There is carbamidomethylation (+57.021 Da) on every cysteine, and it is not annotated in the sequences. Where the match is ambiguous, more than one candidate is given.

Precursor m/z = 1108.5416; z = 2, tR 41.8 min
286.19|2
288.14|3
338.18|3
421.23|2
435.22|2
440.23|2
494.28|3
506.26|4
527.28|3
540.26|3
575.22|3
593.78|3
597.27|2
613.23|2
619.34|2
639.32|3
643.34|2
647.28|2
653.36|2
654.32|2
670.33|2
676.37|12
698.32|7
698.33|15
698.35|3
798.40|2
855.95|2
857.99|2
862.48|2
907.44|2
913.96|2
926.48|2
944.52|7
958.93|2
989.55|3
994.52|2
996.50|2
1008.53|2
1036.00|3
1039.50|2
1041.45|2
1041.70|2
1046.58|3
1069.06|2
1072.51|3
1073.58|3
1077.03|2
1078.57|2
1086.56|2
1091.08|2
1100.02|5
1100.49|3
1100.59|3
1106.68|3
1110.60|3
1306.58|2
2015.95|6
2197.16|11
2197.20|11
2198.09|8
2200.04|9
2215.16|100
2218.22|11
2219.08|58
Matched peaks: 338.18 (b3); 421.23 (b4-H2O); 435.22 (y4); 506.26 (y5); 619.34 (y6); 676.37 (y7); 698.33 (b6); 989.55 (y10); 1041.45 (b9); 1100.02 (prec-NH3++); 2015.95 (y19)
Peptide candidates:
1. SLHTMQPMDDATLVGIASNSK (prob. 90%)
Modifications: none
Calculated mass: 2215.0613 Da
Share of listed intensity explained: 15%
Cleavages seen: 9 of 20
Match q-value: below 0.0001
Neutral mass: 2215.069 Da
Residues whose order the peaks leave open: S1-L2, T4-Q6, P7-D9, D10-A11, T12-V14, S18-K21

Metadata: organism=Chryseobacterium nematophagum. The sample: material: culture supernatant (secreted proteins); genotype: wild type; time: overnight culture; extract: TCA precipitation. The enzyme used for digestion was trypsin. Acquisition instrument: timsTOF HT.